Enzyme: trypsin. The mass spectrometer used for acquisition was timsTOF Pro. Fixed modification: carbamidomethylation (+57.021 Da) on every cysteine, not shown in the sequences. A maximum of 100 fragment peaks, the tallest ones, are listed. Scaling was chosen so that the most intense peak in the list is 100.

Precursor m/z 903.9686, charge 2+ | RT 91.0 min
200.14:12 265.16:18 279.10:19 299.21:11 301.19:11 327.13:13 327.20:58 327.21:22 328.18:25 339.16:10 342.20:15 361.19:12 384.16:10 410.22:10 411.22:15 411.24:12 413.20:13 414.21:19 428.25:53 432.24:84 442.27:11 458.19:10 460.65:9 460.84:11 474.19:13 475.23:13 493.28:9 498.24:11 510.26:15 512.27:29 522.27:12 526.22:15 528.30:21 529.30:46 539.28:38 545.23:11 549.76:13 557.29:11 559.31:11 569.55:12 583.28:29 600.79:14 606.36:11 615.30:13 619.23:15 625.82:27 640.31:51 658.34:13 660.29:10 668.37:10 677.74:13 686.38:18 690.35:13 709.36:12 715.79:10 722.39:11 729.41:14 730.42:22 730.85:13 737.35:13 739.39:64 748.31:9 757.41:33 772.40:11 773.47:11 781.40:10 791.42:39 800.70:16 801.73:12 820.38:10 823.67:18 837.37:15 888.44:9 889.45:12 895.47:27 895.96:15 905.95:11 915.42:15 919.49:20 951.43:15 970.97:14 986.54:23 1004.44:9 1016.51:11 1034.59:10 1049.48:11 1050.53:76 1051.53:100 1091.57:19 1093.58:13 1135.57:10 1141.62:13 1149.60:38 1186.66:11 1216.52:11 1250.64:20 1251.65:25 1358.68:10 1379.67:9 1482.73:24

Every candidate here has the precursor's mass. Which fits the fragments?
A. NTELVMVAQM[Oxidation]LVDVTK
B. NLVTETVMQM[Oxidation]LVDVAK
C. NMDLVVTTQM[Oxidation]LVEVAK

B; NLVTETVMQM[Oxidation]LVDVAK. Count of matched b and y ions: 3 for A, 16 for B and 0 for C.

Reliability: confident, 99%
Fragment ions: y4 at 432.24; y7 at 791.42; y8 at 919.49; y9 at 1050.53; y10 at 1149.60; y11 at 1250.64; y11 2+ at 625.82; y12 at 1379.67; y12 2+ at 690.35; b3 at 327.20; b4 at 428.25; b5 at 557.29; b6 at 658.34; b7 at 757.41; b8 at 888.44; b9 at 1016.51; y14-H2O 2+ at 781.40; b4-NH3 at 411.22; b5-H2O at 539.28; b7-H2O at 739.39; b12-NH3 at 1358.68; a2 at 200.14; a3 at 299.21; a5 at 529.30; a7 at 729.41; p-NH3 2+ at 895.47; int. LVD at 328.18; y9 13C at 1051.53; y11 13C at 1251.65